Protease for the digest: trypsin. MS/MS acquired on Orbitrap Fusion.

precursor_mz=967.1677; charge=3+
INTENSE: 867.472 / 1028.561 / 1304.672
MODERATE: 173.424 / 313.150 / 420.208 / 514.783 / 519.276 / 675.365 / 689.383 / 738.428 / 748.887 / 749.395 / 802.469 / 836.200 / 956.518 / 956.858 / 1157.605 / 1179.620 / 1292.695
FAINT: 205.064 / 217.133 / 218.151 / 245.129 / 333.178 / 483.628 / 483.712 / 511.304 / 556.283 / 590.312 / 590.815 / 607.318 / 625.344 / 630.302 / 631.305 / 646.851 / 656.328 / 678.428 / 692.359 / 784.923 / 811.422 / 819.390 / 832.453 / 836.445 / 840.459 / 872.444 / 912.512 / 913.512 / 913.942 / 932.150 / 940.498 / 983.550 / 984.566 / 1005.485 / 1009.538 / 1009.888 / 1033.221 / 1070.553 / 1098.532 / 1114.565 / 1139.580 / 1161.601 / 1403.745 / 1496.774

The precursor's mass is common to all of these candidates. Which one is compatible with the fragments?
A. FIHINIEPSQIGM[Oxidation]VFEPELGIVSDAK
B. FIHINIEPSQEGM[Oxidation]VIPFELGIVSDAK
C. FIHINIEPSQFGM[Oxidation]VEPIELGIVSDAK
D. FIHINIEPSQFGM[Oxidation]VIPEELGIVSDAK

FIHINIEPSQIGM[Oxidation]VFEPELGIVSDAK, choice A. Matched b and y ions per candidate: 22 for A, 12 for B, 13 for C and 14 for D.

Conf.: 0.99
Fragment annotation: 205.064 [internal-GM[Oxidation]], 218.151 [y2], 313.150 [internal-PSQ], 333.178 [y3], 420.208 [y4], 511.304 [b4], 514.783 [y10++], 519.276 [y5], 590.312 [b10++], 590.815 [b10++ iso1], 625.344 [b5], 646.851 [b11++], 675.365 [b12++], 689.383 [y7], 738.428 [b6], 748.887 [b13++], 749.395 [b13++ iso1], 802.469 [y8], 867.472 [b7], 913.512 [y9-H2O], 1028.561 [y10], 1139.580 [y11-H2O], 1157.605 [y11], 1161.601 [b10-H2O], 1179.620 [b10], 1292.695 [b11], 1304.672 [y12], 1403.745 [y13], 1496.774 [b13]